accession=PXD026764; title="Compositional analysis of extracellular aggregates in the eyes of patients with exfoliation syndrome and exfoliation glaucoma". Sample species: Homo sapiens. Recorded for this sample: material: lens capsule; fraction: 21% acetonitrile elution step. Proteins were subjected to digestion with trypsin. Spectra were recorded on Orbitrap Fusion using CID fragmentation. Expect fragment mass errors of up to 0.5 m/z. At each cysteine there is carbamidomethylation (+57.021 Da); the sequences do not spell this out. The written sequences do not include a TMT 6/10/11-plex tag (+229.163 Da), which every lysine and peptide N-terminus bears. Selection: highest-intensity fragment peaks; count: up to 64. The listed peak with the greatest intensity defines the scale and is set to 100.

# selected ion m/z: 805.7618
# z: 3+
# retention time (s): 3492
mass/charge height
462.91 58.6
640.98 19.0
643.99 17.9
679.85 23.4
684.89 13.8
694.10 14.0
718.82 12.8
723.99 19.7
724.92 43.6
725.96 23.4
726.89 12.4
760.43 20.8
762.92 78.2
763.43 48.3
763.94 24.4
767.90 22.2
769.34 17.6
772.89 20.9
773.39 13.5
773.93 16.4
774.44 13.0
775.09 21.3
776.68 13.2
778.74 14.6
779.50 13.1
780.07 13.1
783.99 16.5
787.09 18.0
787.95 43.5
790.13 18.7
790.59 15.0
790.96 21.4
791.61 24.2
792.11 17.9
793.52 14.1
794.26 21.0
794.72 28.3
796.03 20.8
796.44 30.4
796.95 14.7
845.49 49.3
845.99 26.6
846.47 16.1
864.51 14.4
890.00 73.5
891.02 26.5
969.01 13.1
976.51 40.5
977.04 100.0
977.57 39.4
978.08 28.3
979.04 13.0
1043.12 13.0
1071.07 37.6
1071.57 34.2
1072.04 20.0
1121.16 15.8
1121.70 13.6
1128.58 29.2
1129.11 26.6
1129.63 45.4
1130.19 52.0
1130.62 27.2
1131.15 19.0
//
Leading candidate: TEALMDAQKEDFN(deam)SK
Posterior probability: 0.95
Mods: deamidation on N13; Theoretical neutral mass: 2414.2608 Da; Error: +1.2 ppm; Bonds covered: 7 of 14; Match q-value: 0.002; Source protein: Laminin subunit beta-2 (LAMB2, P55268); Order not shown by the fragments: T1-L4, A7-K9, F12-N13, S14-K15
Ion assignments: y2 = 462.91; b4 = 643.99; y4 = 724.92; y4 iso1 = 725.96; y9^2+ = 763.43; b5 = 775.09; b10^2+ = 787.95; b11^2+ = 845.49; b6 = 890.00; b6 iso1 = 891.02; y6 = 969.01; b13^2+ = 977.04